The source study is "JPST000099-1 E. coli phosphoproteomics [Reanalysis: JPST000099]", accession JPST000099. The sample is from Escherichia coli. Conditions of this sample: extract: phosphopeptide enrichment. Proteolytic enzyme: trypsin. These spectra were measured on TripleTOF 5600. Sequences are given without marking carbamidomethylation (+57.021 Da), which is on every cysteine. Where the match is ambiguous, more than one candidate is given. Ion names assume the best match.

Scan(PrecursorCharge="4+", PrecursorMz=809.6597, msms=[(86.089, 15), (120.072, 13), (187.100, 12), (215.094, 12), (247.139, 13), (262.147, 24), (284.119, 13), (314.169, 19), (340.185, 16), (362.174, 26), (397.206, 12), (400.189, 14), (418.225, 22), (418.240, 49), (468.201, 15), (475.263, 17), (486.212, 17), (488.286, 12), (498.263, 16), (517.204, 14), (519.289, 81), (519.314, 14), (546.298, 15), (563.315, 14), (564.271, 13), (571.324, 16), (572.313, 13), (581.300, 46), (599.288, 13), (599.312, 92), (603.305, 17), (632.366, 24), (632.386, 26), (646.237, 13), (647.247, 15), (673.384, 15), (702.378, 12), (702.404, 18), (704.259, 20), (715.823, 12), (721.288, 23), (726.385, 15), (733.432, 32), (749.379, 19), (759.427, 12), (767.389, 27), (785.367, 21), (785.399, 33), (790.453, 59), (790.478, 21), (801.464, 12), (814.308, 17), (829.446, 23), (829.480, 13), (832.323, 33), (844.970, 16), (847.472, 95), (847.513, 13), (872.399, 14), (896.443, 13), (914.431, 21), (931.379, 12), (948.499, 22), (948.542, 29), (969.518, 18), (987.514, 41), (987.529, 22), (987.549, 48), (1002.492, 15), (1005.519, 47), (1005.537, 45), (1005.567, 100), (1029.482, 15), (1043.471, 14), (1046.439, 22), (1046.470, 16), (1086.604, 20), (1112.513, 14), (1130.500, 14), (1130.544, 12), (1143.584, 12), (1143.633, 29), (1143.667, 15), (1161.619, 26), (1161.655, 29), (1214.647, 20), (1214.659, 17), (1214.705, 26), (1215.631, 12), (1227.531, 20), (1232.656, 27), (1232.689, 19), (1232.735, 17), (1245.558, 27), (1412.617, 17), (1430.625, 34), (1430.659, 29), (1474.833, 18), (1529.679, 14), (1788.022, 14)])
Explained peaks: 262.147 [y(2) +SR]; 418.240 [y(4) +GV]; 519.289 [y(5) +T]; 632.366 [y(6) +L]; 733.432 [y(7) +T]; 790.453 [y(8) +G]; 847.472 [y(9) +G]; 948.499 [y(10) +T]; 1005.537 [y(11) +G]; 1161.619 [y(13) +GV]; 1232.656 [y(14) +A]; 673.384 [y(15)++ +I]; 486.212 [b(5)]; 599.312 [b(6) +I]; 914.431 [b(8) +WE]; 1130.500 [b(10) +DT]; 1430.625 [b(13) +DGQ]; 1529.679 [b(14) +V]; 829.446 [y(9)-H2O]; 987.529 [y(11)-H2O]; 1086.604 [y(12)-H2O]; 1143.633 [y(13)-H2O]; 572.313 [y(13)-H2O++]; 1214.647 [y(14)-H2O]; 1215.631 [y(14)-NH3]; 987.514 [y(21)-NH3++]; 468.201 [b(5)-H2O]; 581.300 [b(6)-H2O]; 1227.531 [b(11)-H2O]; 1412.617 [b(13)-H2O]; 314.169 [int VDV]; 340.185 [int PEI]; 362.174 [int DVF]; 397.206 [int GPEI]
First choice: TTGPEIWEDTDGQVDVFIAGVGTGGTLTGVSR
Chance of being right: 99%
Modifications: none
Theoretical neutral mass: 3234.5681 Da
Error: +12.9 ppm
Share of listed intensity explained: 45%
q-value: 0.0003
Source protein: Cysteine synthase A (cysK, P0ABK6)